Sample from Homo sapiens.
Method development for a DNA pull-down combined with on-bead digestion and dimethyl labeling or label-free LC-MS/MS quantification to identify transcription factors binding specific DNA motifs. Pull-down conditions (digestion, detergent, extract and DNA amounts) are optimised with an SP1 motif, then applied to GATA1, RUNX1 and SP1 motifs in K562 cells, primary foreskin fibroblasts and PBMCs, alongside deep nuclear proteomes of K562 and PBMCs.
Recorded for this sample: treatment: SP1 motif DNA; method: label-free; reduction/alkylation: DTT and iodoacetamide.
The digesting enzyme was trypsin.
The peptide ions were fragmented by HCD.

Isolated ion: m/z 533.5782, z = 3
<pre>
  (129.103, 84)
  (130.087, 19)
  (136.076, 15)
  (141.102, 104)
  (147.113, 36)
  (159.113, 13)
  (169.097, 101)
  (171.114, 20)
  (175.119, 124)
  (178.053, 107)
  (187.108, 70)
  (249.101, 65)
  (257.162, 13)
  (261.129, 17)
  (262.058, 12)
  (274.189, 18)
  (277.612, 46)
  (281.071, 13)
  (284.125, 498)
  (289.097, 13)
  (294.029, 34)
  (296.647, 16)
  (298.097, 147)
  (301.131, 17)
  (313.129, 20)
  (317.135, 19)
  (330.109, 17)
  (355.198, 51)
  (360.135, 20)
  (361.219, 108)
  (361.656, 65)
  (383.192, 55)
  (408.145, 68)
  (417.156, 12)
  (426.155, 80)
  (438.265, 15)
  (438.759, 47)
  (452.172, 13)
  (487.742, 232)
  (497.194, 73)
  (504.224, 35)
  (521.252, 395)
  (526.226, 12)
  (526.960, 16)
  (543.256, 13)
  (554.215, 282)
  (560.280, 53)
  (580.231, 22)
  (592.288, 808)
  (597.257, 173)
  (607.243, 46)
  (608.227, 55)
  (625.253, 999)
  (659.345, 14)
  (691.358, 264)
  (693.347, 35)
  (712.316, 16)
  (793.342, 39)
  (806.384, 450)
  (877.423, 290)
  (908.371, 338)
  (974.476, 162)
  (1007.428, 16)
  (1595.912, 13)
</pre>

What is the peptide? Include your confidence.
HC[+57.0215]QAGAPADVAC[+57.0215]SVR, probability 99%

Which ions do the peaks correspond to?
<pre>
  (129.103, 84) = ?
  (130.087, 19) = ?
  (136.076, 15) = ?
  (141.102, 104) = internal AP-CO
  (147.113, 36) = ?
  (159.113, 13) = internal SV-CO
  (169.097, 101) = internal AP
  (171.114, 20) = internal VA
  (175.119, 124) = y1
  (178.053, 107) = ?
  (187.108, 70) = internal SV
  (249.101, 65) = b4++
  (257.162, 13) = y2-NH3
  (261.129, 17) = y4++
  (262.058, 12) = ?
  (274.189, 18) = y2
  (277.612, 46) = b5++
  (281.071, 13) = ?
  (284.125, 498) = internal PAD
  (289.097, 13) = internal C[+57.0215]Q
  (294.029, 34) = ?
  (296.647, 16) = y5++
  (298.097, 147) = b2
  (301.131, 17) = ?
  (313.129, 20) = b6++
  (317.135, 19) = ?
  (330.109, 17) = ?
  (355.198, 51) = ?
  (360.135, 20) = internal C[+57.0215]QA
  (361.219, 108) = y3
  (361.656, 65) = b7++
  (383.192, 55) = internal PADV
  (408.145, 68) = b3-H2O
  (417.156, 12) = internal C[+57.0215]QAG
  (426.155, 80) = b3
  (438.265, 15) = ?
  (438.759, 47) = ?
  (452.172, 13) = ?
  (487.742, 232) = y9++
  (497.194, 73) = b4
  (504.224, 35) = b10++
  (521.252, 395) = y4
  (526.226, 12) = ?
  (526.960, 16) = ?
  (543.256, 13) = y11-NH3++
  (554.215, 282) = b5
  (560.280, 53) = ?
  (580.231, 22) = ?
  (592.288, 808) = y5
  (597.257, 173) = a6
  (607.243, 46) = b6-H2O
  (608.227, 55) = b6-NH3
  (625.253, 999) = b6
  (659.345, 14) = ?
  (691.358, 264) = y6
  (693.347, 35) = ?
  (712.316, 16) = ?
  (793.342, 39) = b8
  (806.384, 450) = y7
  (877.423, 290) = y8
  (908.371, 338) = b9
  (974.476, 162) = y9
  (1007.428, 16) = ?
  (1595.912, 13) = ?
</pre>

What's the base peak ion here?
The ion b6 accounts for m/z 625.253: the first 6 residues (HCQAGA), charge 1+.

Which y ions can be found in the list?
y1, y2, y3, y4, y5, y6, y7, y8 and y9.